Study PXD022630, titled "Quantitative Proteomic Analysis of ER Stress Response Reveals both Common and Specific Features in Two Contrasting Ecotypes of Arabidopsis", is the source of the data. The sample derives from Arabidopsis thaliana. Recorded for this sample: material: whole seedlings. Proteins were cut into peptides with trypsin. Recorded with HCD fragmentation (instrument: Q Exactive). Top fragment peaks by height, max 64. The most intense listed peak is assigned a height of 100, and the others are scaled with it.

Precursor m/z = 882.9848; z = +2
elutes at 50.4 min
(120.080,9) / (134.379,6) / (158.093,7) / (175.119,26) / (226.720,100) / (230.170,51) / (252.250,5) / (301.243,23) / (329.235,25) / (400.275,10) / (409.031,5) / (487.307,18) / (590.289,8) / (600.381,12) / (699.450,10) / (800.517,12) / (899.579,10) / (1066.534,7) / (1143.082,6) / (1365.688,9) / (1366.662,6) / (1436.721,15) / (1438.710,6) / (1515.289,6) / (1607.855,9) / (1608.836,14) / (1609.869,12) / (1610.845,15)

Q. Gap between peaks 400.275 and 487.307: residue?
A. The gap equals 87.032 and corresponds to serine (S), which has a residue mass of 87.032.

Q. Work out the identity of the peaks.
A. y1 +R 175.119; y6 590.289; y10 1066.534; y13 +SLV 1365.688; y14 +A 1436.721; b1 +[TMT6plex]-V 329.235; b2 +A 400.275; b3 +S 487.307; b4 +L 600.381; b5 +V 699.450; b6 +T 800.517; b7 +V 899.579; y1-NH3 158.093; a1 301.243; imm. F 120.080; cleaved tag 230.170

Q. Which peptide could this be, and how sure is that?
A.
  [TMT6plex]-VASLVTVFEAAASDR	99%